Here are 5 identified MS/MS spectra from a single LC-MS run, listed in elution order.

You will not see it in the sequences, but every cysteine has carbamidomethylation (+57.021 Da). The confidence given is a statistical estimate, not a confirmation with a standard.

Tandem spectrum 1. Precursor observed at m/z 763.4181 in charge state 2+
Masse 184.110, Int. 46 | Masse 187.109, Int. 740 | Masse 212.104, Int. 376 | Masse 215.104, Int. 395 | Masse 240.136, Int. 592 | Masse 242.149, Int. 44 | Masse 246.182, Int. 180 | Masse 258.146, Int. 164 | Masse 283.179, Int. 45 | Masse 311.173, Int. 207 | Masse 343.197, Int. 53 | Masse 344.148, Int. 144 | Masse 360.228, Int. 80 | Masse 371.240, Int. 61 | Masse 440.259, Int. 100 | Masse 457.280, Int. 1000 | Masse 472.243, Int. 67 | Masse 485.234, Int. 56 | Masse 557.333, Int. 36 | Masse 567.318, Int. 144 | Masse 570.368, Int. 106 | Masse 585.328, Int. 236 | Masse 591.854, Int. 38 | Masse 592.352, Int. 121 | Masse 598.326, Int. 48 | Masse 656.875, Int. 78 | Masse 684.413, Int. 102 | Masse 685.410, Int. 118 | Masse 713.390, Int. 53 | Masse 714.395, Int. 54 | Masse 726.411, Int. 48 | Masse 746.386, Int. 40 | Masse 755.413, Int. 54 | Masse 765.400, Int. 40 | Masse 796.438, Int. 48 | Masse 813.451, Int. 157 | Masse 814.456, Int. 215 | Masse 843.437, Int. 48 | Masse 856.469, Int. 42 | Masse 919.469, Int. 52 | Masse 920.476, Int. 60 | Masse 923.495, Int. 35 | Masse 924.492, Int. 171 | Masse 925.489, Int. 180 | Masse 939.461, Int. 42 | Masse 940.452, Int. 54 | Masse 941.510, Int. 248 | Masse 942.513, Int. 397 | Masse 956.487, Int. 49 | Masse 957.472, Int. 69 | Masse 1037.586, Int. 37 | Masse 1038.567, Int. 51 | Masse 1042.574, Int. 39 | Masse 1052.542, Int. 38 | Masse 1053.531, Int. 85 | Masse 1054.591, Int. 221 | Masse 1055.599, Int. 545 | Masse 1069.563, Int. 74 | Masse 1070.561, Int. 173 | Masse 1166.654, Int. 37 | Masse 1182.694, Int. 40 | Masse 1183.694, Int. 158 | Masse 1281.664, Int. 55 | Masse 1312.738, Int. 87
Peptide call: DVEKLQENLPNVK - firm, 99%
Backbone bonds with an ion: 10 of 12
Taxon: Bombyx mori
Observed mass: 1524.822 Da
Fragment ions:
Masse 184.110, Int. 46 = internal PN-CO | Masse 187.109, Int. 740 = a2 | Masse 212.104, Int. 376 = internal PN | Masse 215.104, Int. 395 = b2 | Masse 240.136, Int. 592 = internal EK-H2O | Masse 242.149, Int. 44 = unassigned | Masse 246.182, Int. 180 = y2 | Masse 258.146, Int. 164 = internal EK | Masse 283.179, Int. 45 = unassigned | Masse 311.173, Int. 207 = internal PNV | Masse 343.197, Int. 53 = y3-NH3 | Masse 344.148, Int. 144 = b3 | Masse 360.228, Int. 80 = y3 | Masse 371.240, Int. 61 = unassigned | Masse 440.259, Int. 100 = y4-NH3 | Masse 457.280, Int. 1000 = y4 | Masse 472.243, Int. 67 = b4 | Masse 485.234, Int. 56 = unassigned | Masse 557.333, Int. 36 = a5 | Masse 567.318, Int. 144 = b5-H2O | Masse 570.368, Int. 106 = y5 | Masse 585.328, Int. 236 = b5 | Masse 591.854, Int. 38 = y10²⁺ | Masse 592.352, Int. 121 = unassigned | Masse 598.326, Int. 48 = unassigned | Masse 656.875, Int. 78 = unassigned | Masse 684.413, Int. 102 = y6 | Masse 685.410, Int. 118 = unassigned | Masse 713.390, Int. 53 = b6 | Masse 714.395, Int. 54 = unassigned | Masse 726.411, Int. 48 = unassigned | Masse 746.386, Int. 40 = unassigned | Masse 755.413, Int. 54 = unassigned | Masse 765.400, Int. 40 = unassigned | Masse 796.438, Int. 48 = y7-NH3 | Masse 813.451, Int. 157 = y7 | Masse 814.456, Int. 215 = unassigned | Masse 843.437, Int. 48 = unassigned | Masse 856.469, Int. 42 = unassigned | Masse 919.469, Int. 52 = unassigned | Masse 920.476, Int. 60 = unassigned | Masse 923.495, Int. 35 = y8-H2O | Masse 924.492, Int. 171 = y8-NH3 | Masse 925.489, Int. 180 = y8-NH3 13C | Masse 939.461, Int. 42 = b8-NH3 | Masse 940.452, Int. 54 = unassigned | Masse 941.510, Int. 248 = y8 | Masse 942.513, Int. 397 = unassigned | Masse 956.487, Int. 49 = b8 | Masse 957.472, Int. 69 = unassigned | Masse 1037.586, Int. 37 = y9-NH3 | Masse 1038.567, Int. 51 = unassigned | Masse 1042.574, Int. 39 = unassigned | Masse 1052.542, Int. 38 = b9-NH3 | Masse 1053.531, Int. 85 = unassigned | Masse 1054.591, Int. 221 = y9 | Masse 1055.599, Int. 545 = unassigned | Masse 1069.563, Int. 74 = b9 | Masse 1070.561, Int. 173 = unassigned | Masse 1166.654, Int. 37 = unassigned | Masse 1182.694, Int. 40 = y10 | Masse 1183.694, Int. 158 = unassigned | Masse 1281.664, Int. 55 = unassigned | Masse 1312.738, Int. 87 = unassigned

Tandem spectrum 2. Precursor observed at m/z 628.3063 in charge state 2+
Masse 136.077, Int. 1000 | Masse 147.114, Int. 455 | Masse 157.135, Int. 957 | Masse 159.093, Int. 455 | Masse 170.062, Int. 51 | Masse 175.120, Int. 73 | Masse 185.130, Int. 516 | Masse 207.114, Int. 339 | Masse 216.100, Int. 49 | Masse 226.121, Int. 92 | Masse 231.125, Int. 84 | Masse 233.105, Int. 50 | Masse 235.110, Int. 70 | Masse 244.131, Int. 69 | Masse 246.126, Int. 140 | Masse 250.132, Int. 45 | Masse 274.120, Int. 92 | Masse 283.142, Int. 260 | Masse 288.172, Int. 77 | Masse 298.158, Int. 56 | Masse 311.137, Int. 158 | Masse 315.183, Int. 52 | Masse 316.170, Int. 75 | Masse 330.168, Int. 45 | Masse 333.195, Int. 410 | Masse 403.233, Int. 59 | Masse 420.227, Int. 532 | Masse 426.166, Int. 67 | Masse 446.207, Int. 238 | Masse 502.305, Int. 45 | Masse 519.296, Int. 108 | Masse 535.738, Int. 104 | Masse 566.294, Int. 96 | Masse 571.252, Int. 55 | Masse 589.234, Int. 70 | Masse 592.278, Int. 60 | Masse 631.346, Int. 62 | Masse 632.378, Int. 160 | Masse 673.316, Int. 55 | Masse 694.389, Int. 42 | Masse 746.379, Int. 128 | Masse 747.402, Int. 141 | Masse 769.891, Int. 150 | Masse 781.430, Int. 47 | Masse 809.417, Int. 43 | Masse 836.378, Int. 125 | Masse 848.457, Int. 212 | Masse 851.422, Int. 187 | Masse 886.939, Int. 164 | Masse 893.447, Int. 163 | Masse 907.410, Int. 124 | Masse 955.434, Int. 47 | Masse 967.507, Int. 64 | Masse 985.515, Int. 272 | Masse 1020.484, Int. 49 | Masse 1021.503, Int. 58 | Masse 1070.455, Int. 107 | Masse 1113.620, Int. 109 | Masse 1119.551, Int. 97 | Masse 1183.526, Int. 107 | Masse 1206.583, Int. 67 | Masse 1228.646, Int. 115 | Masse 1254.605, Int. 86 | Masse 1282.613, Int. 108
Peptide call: FSQFDEVVER - good, 90%
Backbone bonds with an ion: 7 of 9
Taxon: Bombyx mori
Observed mass: 1254.598 Da
Fragment ions:
Masse 136.077, Int. 1000 = unassigned | Masse 147.114, Int. 455 = unassigned | Masse 157.135, Int. 957 = unassigned | Masse 159.093, Int. 455 = unassigned | Masse 170.062, Int. 51 = unassigned | Masse 175.120, Int. 73 = y1 | Masse 185.130, Int. 516 = unassigned | Masse 207.114, Int. 339 = a2 | Masse 216.100, Int. 49 = unassigned | Masse 226.121, Int. 92 = unassigned | Masse 231.125, Int. 84 = unassigned | Masse 233.105, Int. 50 = unassigned | Masse 235.110, Int. 70 = b2 | Masse 244.131, Int. 69 = unassigned | Masse 246.126, Int. 140 = unassigned | Masse 250.132, Int. 45 = unassigned | Masse 274.120, Int. 92 = unassigned | Masse 283.142, Int. 260 = unassigned | Masse 288.172, Int. 77 = unassigned | Masse 298.158, Int. 56 = unassigned | Masse 311.137, Int. 158 = unassigned | Masse 315.183, Int. 52 = unassigned | Masse 316.170, Int. 75 = unassigned | Masse 330.168, Int. 45 = unassigned | Masse 333.195, Int. 410 = unassigned | Masse 403.233, Int. 59 = y3 | Masse 420.227, Int. 532 = unassigned | Masse 426.166, Int. 67 = unassigned | Masse 446.207, Int. 238 = unassigned | Masse 502.305, Int. 45 = y4 | Masse 519.296, Int. 108 = unassigned | Masse 535.738, Int. 104 = unassigned | Masse 566.294, Int. 96 = unassigned | Masse 571.252, Int. 55 = unassigned | Masse 589.234, Int. 70 = unassigned | Masse 592.278, Int. 60 = unassigned | Masse 631.346, Int. 62 = y5 | Masse 632.378, Int. 160 = unassigned | Masse 673.316, Int. 55 = unassigned | Masse 694.389, Int. 42 = unassigned | Masse 746.379, Int. 128 = y6 | Masse 747.402, Int. 141 = unassigned | Masse 769.891, Int. 150 = unassigned | Masse 781.430, Int. 47 = unassigned | Masse 809.417, Int. 43 = unassigned | Masse 836.378, Int. 125 = unassigned | Masse 848.457, Int. 212 = unassigned | Masse 851.422, Int. 187 = unassigned | Masse 886.939, Int. 164 = unassigned | Masse 893.447, Int. 163 = y7 | Masse 907.410, Int. 124 = unassigned | Masse 955.434, Int. 47 = unassigned | Masse 967.507, Int. 64 = unassigned | Masse 985.515, Int. 272 = unassigned | Masse 1020.484, Int. 49 = unassigned | Masse 1021.503, Int. 58 = y8 | Masse 1070.455, Int. 107 = unassigned | Masse 1113.620, Int. 109 = unassigned | Masse 1119.551, Int. 97 = unassigned | Masse 1183.526, Int. 107 = unassigned | Masse 1206.583, Int. 67 = unassigned | Masse 1228.646, Int. 115 = unassigned | Masse 1254.605, Int. 86 = unassigned | Masse 1282.613, Int. 108 = unassigned

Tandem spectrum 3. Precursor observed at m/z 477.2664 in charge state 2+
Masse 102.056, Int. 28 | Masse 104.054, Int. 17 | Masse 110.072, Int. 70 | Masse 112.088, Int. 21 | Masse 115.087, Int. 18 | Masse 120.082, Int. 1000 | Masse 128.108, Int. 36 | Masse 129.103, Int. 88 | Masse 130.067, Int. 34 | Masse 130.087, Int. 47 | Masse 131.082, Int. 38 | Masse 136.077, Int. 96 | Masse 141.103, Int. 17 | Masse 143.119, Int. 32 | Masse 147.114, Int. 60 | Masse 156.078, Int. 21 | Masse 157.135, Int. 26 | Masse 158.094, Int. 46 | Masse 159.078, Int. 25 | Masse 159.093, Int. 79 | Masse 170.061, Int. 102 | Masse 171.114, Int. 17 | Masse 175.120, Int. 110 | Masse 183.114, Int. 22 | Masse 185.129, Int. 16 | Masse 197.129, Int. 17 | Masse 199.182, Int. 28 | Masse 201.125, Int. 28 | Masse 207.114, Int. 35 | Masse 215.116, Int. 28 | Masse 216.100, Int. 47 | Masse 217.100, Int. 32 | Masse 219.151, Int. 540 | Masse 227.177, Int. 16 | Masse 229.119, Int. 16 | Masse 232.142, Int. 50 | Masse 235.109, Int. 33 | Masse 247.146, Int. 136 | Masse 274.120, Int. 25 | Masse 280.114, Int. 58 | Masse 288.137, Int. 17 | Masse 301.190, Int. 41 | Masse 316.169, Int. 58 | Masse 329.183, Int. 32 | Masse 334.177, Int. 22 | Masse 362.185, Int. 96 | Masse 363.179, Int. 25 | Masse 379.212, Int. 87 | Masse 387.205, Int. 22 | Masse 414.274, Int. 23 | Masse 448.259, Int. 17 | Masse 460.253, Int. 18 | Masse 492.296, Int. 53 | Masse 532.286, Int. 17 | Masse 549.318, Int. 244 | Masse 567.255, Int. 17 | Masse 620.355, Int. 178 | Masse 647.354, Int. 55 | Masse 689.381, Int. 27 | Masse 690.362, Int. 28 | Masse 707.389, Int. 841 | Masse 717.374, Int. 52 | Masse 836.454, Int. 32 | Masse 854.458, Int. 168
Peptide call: VFSAGIFGR - firm, 99%
Backbone bonds with an ion: 8 of 8
Taxon: Bombyx mori
Observed mass: 952.518 Da
Fragment ions:
Masse 102.056, Int. 28 = unassigned | Masse 104.054, Int. 17 = unassigned | Masse 110.072, Int. 70 = unassigned | Masse 112.088, Int. 21 = imm R-NH3 | Masse 115.087, Int. 18 = unassigned | Masse 120.082, Int. 1000 = imm F | Masse 128.108, Int. 36 = unassigned | Masse 129.103, Int. 88 = unassigned | Masse 130.067, Int. 34 = unassigned | Masse 130.087, Int. 47 = unassigned | Masse 131.082, Int. 38 = internal SA-CO | Masse 136.077, Int. 96 = unassigned | Masse 141.103, Int. 17 = unassigned | Masse 143.119, Int. 32 = internal GI-CO | Masse 147.114, Int. 60 = unassigned | Masse 156.078, Int. 21 = unassigned | Masse 157.135, Int. 26 = unassigned | Masse 158.094, Int. 46 = y1-NH3 | Masse 159.078, Int. 25 = internal SA | Masse 159.093, Int. 79 = unassigned | Masse 170.061, Int. 102 = unassigned | Masse 171.114, Int. 17 = internal GI | Masse 175.120, Int. 110 = y1 | Masse 183.114, Int. 22 = unassigned | Masse 185.129, Int. 16 = unassigned | Masse 197.129, Int. 17 = unassigned | Masse 199.182, Int. 28 = unassigned | Masse 201.125, Int. 28 = unassigned | Masse 207.114, Int. 35 = internal FS-CO | Masse 215.116, Int. 28 = y2-NH3 | Masse 216.100, Int. 47 = internal SAG | Masse 217.100, Int. 32 = internal FS-H2O | Masse 219.151, Int. 540 = a2 | Masse 227.177, Int. 16 = unassigned | Masse 229.119, Int. 16 = unassigned | Masse 232.142, Int. 50 = y2 | Masse 235.109, Int. 33 = internal FS | Masse 247.146, Int. 136 = b2 | Masse 274.120, Int. 25 = unassigned | Masse 280.114, Int. 58 = unassigned | Masse 288.137, Int. 17 = unassigned | Masse 301.190, Int. 41 = unassigned | Masse 316.169, Int. 58 = b3-H2O | Masse 329.183, Int. 32 = internal SAGI | Masse 334.177, Int. 22 = b3 | Masse 362.185, Int. 96 = y3-NH3 | Masse 363.179, Int. 25 = unassigned | Masse 379.212, Int. 87 = y3 | Masse 387.205, Int. 22 = b4-H2O | Masse 414.274, Int. 23 = unassigned | Masse 448.259, Int. 17 = unassigned | Masse 460.253, Int. 18 = unassigned | Masse 492.296, Int. 53 = y4 | Masse 532.286, Int. 17 = y5-NH3 | Masse 549.318, Int. 244 = y5 | Masse 567.255, Int. 17 = unassigned | Masse 620.355, Int. 178 = y6 | Masse 647.354, Int. 55 = unassigned | Masse 689.381, Int. 27 = y7-H2O | Masse 690.362, Int. 28 = y7-NH3 | Masse 707.389, Int. 841 = y7 | Masse 717.374, Int. 52 = unassigned | Masse 836.454, Int. 32 = y8-H2O | Masse 854.458, Int. 168 = y8

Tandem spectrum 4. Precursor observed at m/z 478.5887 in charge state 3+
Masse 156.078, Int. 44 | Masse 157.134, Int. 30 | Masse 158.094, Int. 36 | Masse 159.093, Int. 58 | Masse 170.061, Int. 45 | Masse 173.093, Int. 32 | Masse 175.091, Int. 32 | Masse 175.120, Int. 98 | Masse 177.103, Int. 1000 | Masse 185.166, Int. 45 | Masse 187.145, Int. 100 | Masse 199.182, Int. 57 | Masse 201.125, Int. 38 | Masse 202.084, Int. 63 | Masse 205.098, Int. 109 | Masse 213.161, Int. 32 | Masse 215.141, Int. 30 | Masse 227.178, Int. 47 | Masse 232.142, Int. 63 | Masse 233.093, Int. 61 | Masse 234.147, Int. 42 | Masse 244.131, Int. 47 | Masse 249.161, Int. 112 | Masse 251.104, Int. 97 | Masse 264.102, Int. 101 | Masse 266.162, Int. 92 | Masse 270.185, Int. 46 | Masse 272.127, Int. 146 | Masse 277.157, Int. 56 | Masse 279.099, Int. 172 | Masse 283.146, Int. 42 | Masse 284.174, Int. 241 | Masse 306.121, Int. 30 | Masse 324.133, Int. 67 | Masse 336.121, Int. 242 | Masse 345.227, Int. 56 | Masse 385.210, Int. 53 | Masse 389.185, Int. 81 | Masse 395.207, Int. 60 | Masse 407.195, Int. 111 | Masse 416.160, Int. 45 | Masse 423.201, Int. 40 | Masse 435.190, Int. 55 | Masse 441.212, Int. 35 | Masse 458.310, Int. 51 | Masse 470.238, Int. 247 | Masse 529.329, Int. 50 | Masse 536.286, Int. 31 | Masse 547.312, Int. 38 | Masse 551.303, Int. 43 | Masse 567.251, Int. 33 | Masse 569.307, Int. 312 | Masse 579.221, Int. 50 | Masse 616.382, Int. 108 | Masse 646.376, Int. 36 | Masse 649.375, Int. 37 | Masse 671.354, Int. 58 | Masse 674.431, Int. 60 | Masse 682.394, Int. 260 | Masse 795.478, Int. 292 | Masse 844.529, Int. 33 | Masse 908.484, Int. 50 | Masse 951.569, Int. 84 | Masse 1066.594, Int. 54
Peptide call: GFYDGVLLVGEHK - firm, 99%
Backbone bonds with an ion: 8 of 12
Taxon: Bombyx mori
Observed mass: 1432.744 Da
Fragment ions:
Masse 156.078, Int. 44 = unassigned | Masse 157.134, Int. 30 = unassigned | Masse 158.094, Int. 36 = unassigned | Masse 159.093, Int. 58 = unassigned | Masse 170.061, Int. 45 = unassigned | Masse 173.093, Int. 32 = unassigned | Masse 175.091, Int. 32 = unassigned | Masse 175.120, Int. 98 = unassigned | Masse 177.103, Int. 1000 = a2 | Masse 185.166, Int. 45 = internal VL-CO | Masse 187.145, Int. 100 = unassigned | Masse 199.182, Int. 57 = internal LL-CO | Masse 201.125, Int. 38 = unassigned | Masse 202.084, Int. 63 = unassigned | Masse 205.098, Int. 109 = b2 | Masse 213.161, Int. 32 = internal VL | Masse 215.141, Int. 30 = unassigned | Masse 227.178, Int. 47 = internal LL | Masse 232.142, Int. 63 = unassigned | Masse 233.093, Int. 61 = unassigned | Masse 234.147, Int. 42 = unassigned | Masse 244.131, Int. 47 = unassigned | Masse 249.161, Int. 112 = unassigned | Masse 251.104, Int. 97 = internal YD-CO | Masse 264.102, Int. 101 = unassigned | Masse 266.162, Int. 92 = y2-H2O | Masse 270.185, Int. 46 = internal GVL | Masse 272.127, Int. 146 = internal DGV | Masse 277.157, Int. 56 = unassigned | Masse 279.099, Int. 172 = internal YD | Masse 283.146, Int. 42 = unassigned | Masse 284.174, Int. 241 = y2 | Masse 306.121, Int. 30 = internal GEH-H2O | Masse 324.133, Int. 67 = internal GEH | Masse 336.121, Int. 242 = internal YDG | Masse 345.227, Int. 56 = unassigned | Masse 385.210, Int. 53 = internal DGVL | Masse 389.185, Int. 81 = unassigned | Masse 395.207, Int. 60 = y3-H2O | Masse 407.195, Int. 111 = unassigned | Masse 416.160, Int. 45 = unassigned | Masse 423.201, Int. 40 = internal VGEH | Masse 435.190, Int. 55 = internal YDGV | Masse 441.212, Int. 35 = unassigned | Masse 458.310, Int. 51 = unassigned | Masse 470.238, Int. 247 = y4 | Masse 529.329, Int. 50 = unassigned | Masse 536.286, Int. 31 = unassigned | Masse 547.312, Int. 38 = unassigned | Masse 551.303, Int. 43 = unassigned | Masse 567.251, Int. 33 = unassigned | Masse 569.307, Int. 312 = y5 | Masse 579.221, Int. 50 = unassigned | Masse 616.382, Int. 108 = unassigned | Masse 646.376, Int. 36 = unassigned | Masse 649.375, Int. 37 = unassigned | Masse 671.354, Int. 58 = unassigned | Masse 674.431, Int. 60 = unassigned | Masse 682.394, Int. 260 = y6 | Masse 795.478, Int. 292 = y7 | Masse 844.529, Int. 33 = unassigned | Masse 908.484, Int. 50 = unassigned | Masse 951.569, Int. 84 = y9 | Masse 1066.594, Int. 54 = y10

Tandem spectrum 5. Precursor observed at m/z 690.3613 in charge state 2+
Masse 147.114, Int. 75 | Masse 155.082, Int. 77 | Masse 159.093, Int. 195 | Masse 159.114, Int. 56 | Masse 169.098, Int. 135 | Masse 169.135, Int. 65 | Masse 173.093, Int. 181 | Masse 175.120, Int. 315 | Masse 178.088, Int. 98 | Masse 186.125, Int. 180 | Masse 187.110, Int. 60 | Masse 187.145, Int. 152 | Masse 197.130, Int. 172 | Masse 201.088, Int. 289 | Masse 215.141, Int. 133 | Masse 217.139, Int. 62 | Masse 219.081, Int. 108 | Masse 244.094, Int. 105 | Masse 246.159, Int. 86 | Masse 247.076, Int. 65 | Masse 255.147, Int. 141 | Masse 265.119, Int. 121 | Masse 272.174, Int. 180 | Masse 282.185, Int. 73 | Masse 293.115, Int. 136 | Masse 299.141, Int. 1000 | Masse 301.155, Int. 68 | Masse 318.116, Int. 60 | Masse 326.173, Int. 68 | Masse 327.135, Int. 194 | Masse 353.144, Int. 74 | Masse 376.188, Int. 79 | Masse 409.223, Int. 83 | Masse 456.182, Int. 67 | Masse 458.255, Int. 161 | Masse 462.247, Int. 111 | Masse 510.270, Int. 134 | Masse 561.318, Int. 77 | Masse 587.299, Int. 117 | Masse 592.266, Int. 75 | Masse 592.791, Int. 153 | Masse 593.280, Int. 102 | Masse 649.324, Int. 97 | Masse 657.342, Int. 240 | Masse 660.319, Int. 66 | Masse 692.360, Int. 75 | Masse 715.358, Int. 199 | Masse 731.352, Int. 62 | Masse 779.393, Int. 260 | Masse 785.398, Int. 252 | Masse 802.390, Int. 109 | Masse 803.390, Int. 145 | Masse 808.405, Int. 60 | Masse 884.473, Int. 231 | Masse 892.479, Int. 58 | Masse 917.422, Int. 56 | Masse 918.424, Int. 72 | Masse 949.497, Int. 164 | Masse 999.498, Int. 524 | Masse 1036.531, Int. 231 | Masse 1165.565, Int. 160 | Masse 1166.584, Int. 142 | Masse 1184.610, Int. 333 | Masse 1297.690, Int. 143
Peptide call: LTESGLSMVTWR - good, 90%
Backbone bonds with an ion: 9 of 11
Observed mass: 1378.708 Da
Fragment ions:
Masse 147.114, Int. 75 = unassigned | Masse 155.082, Int. 77 = unassigned | Masse 159.093, Int. 195 = imm W | Masse 159.114, Int. 56 = unassigned | Masse 169.098, Int. 135 = unassigned | Masse 169.135, Int. 65 = unassigned | Masse 173.093, Int. 181 = unassigned | Masse 175.120, Int. 315 = y1 | Masse 178.088, Int. 98 = unassigned | Masse 186.125, Int. 180 = unassigned | Masse 187.110, Int. 60 = unassigned | Masse 187.145, Int. 152 = a2 | Masse 197.130, Int. 172 = b2-H2O | Masse 201.088, Int. 289 = unassigned | Masse 215.141, Int. 133 = b2 | Masse 217.139, Int. 62 = unassigned | Masse 219.081, Int. 108 = unassigned | Masse 244.094, Int. 105 = unassigned | Masse 246.159, Int. 86 = unassigned | Masse 247.076, Int. 65 = unassigned | Masse 255.147, Int. 141 = unassigned | Masse 265.119, Int. 121 = unassigned | Masse 272.174, Int. 180 = unassigned | Masse 282.185, Int. 73 = unassigned | Masse 293.115, Int. 136 = unassigned | Masse 299.141, Int. 1000 = unassigned | Masse 301.155, Int. 68 = unassigned | Masse 318.116, Int. 60 = unassigned | Masse 326.173, Int. 68 = b3-H2O | Masse 327.135, Int. 194 = unassigned | Masse 353.144, Int. 74 = unassigned | Masse 376.188, Int. 79 = unassigned | Masse 409.223, Int. 83 = unassigned | Masse 456.182, Int. 67 = unassigned | Masse 458.255, Int. 161 = unassigned | Masse 462.247, Int. 111 = y3 | Masse 510.270, Int. 134 = unassigned | Masse 561.318, Int. 77 = y4 | Masse 587.299, Int. 117 = unassigned | Masse 592.266, Int. 75 = unassigned | Masse 592.791, Int. 153 = unassigned | Masse 593.280, Int. 102 = unassigned | Masse 649.324, Int. 97 = unassigned | Masse 657.342, Int. 240 = unassigned | Masse 660.319, Int. 66 = unassigned | Masse 692.360, Int. 75 = y5 | Masse 715.358, Int. 199 = unassigned | Masse 731.352, Int. 62 = unassigned | Masse 779.393, Int. 260 = y6 | Masse 785.398, Int. 252 = unassigned | Masse 802.390, Int. 109 = unassigned | Masse 803.390, Int. 145 = unassigned | Masse 808.405, Int. 60 = unassigned | Masse 884.473, Int. 231 = unassigned | Masse 892.479, Int. 58 = y7 | Masse 917.422, Int. 56 = unassigned | Masse 918.424, Int. 72 = unassigned | Masse 949.497, Int. 164 = y8 | Masse 999.498, Int. 524 = unassigned | Masse 1036.531, Int. 231 = y9 | Masse 1165.565, Int. 160 = y10 | Masse 1166.584, Int. 142 = unassigned | Masse 1184.610, Int. 333 = unassigned | Masse 1297.690, Int. 143 = unassigned
Looks chimeric with: AEVYSHVHMELISVDQDSGAEWPR [z=4] - b2 at 201.088; y2 at 272.174; y3 at 458.255; y4 at 587.299; y6 at 715.358; y7 at 802.390; y8 at 917.422

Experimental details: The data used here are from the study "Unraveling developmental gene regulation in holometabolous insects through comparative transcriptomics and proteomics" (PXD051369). The sample is from Bombyx mori. Sample conditions: material: whole animal; time: egg, freshly laid (white); stage: egg. Proteolysis: trypsin. MS/MS on Orbitrap Exploris 480, fragmentation by HCD.